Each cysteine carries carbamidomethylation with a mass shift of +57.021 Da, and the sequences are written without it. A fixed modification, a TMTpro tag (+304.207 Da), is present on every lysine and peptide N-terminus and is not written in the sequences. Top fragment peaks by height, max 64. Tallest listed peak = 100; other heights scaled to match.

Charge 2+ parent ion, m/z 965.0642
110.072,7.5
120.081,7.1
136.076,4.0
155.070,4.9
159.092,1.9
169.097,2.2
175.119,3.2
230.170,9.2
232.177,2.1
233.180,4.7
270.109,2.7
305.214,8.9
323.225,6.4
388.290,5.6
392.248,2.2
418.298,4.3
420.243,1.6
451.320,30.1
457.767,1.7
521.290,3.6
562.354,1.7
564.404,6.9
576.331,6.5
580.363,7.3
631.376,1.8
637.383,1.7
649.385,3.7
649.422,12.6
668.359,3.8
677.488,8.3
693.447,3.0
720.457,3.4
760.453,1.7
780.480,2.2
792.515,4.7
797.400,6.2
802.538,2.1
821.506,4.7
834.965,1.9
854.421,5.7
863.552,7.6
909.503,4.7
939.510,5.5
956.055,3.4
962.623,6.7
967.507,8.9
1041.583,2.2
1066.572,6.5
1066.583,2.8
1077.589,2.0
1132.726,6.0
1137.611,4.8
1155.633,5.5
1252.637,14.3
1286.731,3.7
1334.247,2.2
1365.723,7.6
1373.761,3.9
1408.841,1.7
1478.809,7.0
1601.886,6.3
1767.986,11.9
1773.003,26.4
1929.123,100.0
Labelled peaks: immonium F 120.081 | tag ion 305.214 | b(1) 392.248 | y(1) 451.320 | b(2) 521.290 | y(2) 564.404 | b(3) 668.359 | y(3) 677.488 | y(4) 792.515 | b(4) 797.400 | b(5) 854.421 | y(5) 863.552 | a(6) 939.510 | precursor-H2O 2+ 956.055 | y(6) 962.623 | b(6) 967.507 | b(7) 1066.572 | y(8) 1132.726 | b(8) 1137.611 | b(9) 1252.637 | b(10) 1365.723 | y(10) 1408.841 | b(11) 1478.809 | precursor 1929.123
Peptide matches:
  SQ(+0.98)FEGIVADLIK, confident
Elemental formula: C76[13C]14H147N15[15N]4O26
Precursor mass error: +1.2 ppm
Bonds covered: 11 of 11
Taxon: Python bivittatus

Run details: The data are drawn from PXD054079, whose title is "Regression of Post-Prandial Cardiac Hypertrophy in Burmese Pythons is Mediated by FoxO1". The biological material was derived from Python bivittatus. Sample details: material: heart ventricle tissue; mixed: pooled feeding timepoints (TMT multiplex). Peptides were generated by digestion with trypsin. The measurements were made on Q Exactive HF-X. Fragments with a clear isotope pattern were recalculated as singly charged ions.